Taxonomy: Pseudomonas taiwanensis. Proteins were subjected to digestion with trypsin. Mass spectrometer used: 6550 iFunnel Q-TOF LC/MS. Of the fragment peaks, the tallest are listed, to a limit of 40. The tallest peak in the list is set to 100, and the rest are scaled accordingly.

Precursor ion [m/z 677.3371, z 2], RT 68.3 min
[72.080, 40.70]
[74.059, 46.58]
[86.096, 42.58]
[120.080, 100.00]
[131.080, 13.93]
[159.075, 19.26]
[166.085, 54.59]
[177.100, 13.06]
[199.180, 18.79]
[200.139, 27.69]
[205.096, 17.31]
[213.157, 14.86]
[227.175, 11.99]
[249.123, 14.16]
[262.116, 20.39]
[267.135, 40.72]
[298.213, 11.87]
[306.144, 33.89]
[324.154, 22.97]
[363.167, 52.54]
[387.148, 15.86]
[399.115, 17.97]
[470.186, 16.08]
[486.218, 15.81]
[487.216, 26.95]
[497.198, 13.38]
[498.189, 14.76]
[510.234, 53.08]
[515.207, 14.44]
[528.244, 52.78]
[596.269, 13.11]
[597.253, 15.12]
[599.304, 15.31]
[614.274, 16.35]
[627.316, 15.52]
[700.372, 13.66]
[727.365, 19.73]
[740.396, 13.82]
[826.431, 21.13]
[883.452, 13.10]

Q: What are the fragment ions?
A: 166.085 -> y1, 267.135 -> y2, 324.154 -> y3, 528.244 -> y5, 627.316 -> y6, 740.396 -> y7, 515.207 -> b5, 614.274 -> b6, 727.365 -> b7, 826.431 -> b8, 883.452 -> b9, 249.123 -> y2-H2O, 306.144 -> y3-H2O, 510.234 -> y5-H2O, 399.115 -> b4-NH3, 497.198 -> b5-H2O, 498.189 -> b5-NH3, 596.269 -> b6-H2O, 597.253 -> b6-NH3, 487.216 -> a5, 131.080 -> internal GT-CO, 159.075 -> internal GT, 177.100 -> internal GF-CO, 205.096 -> internal GF, 213.157 -> internal VL, 262.116 -> internal GFG, 363.167 -> internal GFGT, 387.148 -> internal GDDV, 72.080 -> immonium V, 74.059 -> immonium T, 86.096 -> immonium L/I, 120.080 -> immonium F

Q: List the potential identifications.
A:
1. QGDDVVLVGFGTF | confident, 99%

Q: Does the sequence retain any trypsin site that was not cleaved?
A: None were missed.